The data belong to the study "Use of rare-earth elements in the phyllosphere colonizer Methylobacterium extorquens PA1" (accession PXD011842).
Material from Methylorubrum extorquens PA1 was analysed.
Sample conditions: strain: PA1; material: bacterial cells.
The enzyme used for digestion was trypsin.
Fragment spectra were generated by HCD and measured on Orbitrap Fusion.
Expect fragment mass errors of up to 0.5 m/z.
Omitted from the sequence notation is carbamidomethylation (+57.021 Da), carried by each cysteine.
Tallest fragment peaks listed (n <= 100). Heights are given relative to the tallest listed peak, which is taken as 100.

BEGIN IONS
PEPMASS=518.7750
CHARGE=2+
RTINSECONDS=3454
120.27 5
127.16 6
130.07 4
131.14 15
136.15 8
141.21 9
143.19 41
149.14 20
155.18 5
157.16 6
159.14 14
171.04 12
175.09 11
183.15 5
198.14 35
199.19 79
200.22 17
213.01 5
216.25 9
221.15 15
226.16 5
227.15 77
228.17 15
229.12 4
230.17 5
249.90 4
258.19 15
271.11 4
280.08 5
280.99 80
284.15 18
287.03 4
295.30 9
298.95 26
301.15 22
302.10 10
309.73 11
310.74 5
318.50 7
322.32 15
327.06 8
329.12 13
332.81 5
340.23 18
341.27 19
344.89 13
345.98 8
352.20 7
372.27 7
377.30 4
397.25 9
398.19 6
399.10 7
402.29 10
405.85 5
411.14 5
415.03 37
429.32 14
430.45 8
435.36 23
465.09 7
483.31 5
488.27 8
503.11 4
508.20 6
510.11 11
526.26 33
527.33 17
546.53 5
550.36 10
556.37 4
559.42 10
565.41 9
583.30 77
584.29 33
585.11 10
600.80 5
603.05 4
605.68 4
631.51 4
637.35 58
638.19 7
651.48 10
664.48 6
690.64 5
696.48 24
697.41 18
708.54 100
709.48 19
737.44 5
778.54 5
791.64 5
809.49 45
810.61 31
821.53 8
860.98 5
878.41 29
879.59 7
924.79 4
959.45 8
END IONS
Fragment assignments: 175.09 (y1), 322.32 (y2), 435.36 (y3), 550.36 (y4), 637.35 (y5), 708.54 (y6), 821.53 (y7), 878.41 (y8), 159.14 (b2), 216.25 (b3), 329.12 (b4), 157.16 (y1-H2O), 141.21 (b2-H2O), 198.14 (b3-H2O), 131.14 (a2), 301.15 (a4), 510.11 (precursor-H2O++), 638.19 (y5 isotope), 709.48 (y6 isotope), 879.59 (y8 isotope)
Peptide matches:
  ASGLASDLFR | 0.99
PTMs: none
Formula: C45H73N13O15
Precursor error: +0.5 ppm
Explained intensity: 27%
Bond coverage: 8 of 9
Precursor neutral mass: 1035.535 Da
Order not fixed by the main ion series: A1-S2